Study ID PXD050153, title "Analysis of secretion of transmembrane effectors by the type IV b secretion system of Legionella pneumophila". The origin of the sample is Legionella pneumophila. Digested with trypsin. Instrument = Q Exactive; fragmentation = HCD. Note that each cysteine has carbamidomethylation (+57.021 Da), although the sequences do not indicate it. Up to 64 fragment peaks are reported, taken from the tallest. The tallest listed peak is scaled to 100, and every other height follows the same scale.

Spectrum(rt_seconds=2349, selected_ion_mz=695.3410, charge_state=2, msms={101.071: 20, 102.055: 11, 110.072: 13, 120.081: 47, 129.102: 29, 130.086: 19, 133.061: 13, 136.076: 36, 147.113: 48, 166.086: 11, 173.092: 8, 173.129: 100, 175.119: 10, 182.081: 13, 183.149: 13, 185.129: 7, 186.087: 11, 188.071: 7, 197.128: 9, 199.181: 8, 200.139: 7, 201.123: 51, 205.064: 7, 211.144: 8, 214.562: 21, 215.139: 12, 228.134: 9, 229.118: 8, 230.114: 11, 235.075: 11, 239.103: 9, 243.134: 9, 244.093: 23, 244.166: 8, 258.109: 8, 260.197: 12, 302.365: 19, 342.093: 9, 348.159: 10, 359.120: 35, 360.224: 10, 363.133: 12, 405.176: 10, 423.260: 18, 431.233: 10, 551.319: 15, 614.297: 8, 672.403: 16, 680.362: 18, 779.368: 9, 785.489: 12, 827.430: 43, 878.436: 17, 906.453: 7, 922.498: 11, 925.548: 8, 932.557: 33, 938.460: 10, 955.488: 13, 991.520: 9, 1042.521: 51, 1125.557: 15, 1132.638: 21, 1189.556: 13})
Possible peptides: {"SLM[+15.9949]SQFEQYIK": 0.99}
Modified residues: oxidation on M3
Elemental formula: C62H96N14O20S
Intensity explained: 57%
Cleavages seen: 9 of 10
Precursor neutral mass: 1388.667 Da
Residues the ladder does not order: S1-L2
Annotation: 101.071: immonium Q, 102.055: immonium E, 120.081: immonium F, 129.102: y1-H2O+, 130.086: y1-NH3+, 136.076: immonium Y, 147.113: y1+, 173.129: a2+, 201.123: b2+, 230.114: EQ-CO internal, 235.075: M[+15.9949]S internal, 258.109: EQ internal, 260.197: y2+, 348.159: b3+, 363.133: M[+15.9949]SQ internal, 405.176: QFE internal, 423.260: y3+, 551.319: y4+, 680.362: y5+, 827.430: y6+, 938.460: y7-NH3+, 955.488: y7+, 1042.521: y8+, 1125.557: y9-CH4SO+, 1189.556: y9+